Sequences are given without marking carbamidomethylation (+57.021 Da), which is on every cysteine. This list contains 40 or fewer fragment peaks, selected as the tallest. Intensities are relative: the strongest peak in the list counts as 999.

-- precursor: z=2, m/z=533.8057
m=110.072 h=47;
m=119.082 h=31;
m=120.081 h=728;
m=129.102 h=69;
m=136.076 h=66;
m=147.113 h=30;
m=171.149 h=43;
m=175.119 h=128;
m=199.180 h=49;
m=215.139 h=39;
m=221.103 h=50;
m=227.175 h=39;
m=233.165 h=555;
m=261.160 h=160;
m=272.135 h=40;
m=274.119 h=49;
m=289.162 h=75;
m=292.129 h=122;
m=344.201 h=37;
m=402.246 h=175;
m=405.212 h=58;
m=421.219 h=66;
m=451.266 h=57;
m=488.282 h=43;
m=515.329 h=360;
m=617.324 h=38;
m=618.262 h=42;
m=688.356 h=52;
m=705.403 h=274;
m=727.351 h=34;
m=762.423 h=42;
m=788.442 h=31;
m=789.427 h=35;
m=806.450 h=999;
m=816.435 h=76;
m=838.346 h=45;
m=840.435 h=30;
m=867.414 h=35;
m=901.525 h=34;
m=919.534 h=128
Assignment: FLTW[Trp->Kynurenin]ILNR, probability 0.90
Chemical formula: C51H79N13O12
Explained intensity: 83%
Bonds covered: 7 of 7
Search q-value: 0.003
Neutral mass: 1065.597 Da
Residues whose order the peaks leave open: none
Matched peaks:
* 120.08 = imm F
* 175.12 = y1
* 199.18 = internal IL-28
* 215.14 = internal LT
* 227.18 = internal IL
* 233.17 = a2
* 261.16 = b2
* 272.14 = y2-17
* 274.12 = internal TW[Trp->Kynurenin]-18
* 289.16 = y2
* 292.13 = internal TW[Trp->Kynurenin]
* 344.20 = b3-18
* 402.25 = y3
* 405.21 = internal LTW[Trp->Kynurenin]
* 451.27 = y7-18^2+
* 515.33 = y4
* 705.40 = y5
* 788.44 = y6-18
* 789.43 = y6-17
* 806.45 = y6
* 901.53 = y7-18
* 919.53 = y7

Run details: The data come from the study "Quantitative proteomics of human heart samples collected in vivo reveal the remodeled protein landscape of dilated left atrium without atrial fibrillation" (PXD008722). The origin of the sample is Homo sapiens. The proteins were cleaved with trypsin. For these measurements the instrument was Q Exactive and fragmentation was done by HCD.